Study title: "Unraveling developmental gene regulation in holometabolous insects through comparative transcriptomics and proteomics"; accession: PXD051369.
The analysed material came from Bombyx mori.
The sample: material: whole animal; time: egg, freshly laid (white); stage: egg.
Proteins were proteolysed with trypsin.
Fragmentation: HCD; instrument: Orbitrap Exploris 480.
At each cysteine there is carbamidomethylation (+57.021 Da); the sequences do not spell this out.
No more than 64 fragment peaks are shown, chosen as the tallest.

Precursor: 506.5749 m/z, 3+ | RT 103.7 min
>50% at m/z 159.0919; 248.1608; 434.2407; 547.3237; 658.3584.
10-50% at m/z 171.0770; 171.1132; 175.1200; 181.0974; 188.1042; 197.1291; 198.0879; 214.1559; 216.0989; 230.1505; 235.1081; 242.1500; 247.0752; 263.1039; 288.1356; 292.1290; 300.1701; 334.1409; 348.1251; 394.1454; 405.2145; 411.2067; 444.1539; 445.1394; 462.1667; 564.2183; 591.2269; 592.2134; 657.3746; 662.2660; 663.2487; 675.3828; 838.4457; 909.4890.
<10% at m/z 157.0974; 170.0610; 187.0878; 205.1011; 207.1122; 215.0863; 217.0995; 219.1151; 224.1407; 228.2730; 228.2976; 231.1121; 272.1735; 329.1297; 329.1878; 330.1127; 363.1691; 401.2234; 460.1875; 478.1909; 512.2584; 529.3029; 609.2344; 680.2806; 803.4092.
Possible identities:
* NTMDFAYQLWTK (0.99)
Calculated monoisotopic mass: 1516.7021 Da | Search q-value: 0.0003 | Neutral mass: 1516.703 Da
Marked peaks: 248.1608 is y2, 434.2407 is y3, 547.3237 is y4, 658.3584 is y5-NH3, 159.0919 is imm W, 675.3828 is y5, 462.1667 is b4, 216.0989 is b2, 292.1290 is YQ internal, 838.4457 is y6, 188.1042 is a2, 235.1081 is AY internal, 445.1394 is b4-NH3, 242.1500 is QL internal, 663.2487 is b6-NH3, 444.1539 is b4-H2O, 300.1701 is LW internal, 230.1505 is y2-H2O, 247.0752 is MD internal, 288.1356 is WT internal, 405.2145 is YQL internal, 909.4890 is y7, 263.1039 is DF internal, 662.2660 is b6-H2O, 591.2269 is b5-H2O, 198.0879 is b2-H2O, 214.1559 is QL-CO internal, 334.1409 is DFA internal, 657.3746 is y5-H2O, 348.1251 is TMD internal, 394.1454 is MDF internal, 592.2134 is b5-NH3, 329.1297 is b3-H2O, 609.2344 is b5, 330.1127 is b3-NH3, 329.1878 is y5-H2O++, 219.1151 is FA internal, 207.1122 is AY-CO internal, 363.1691 is AYQ internal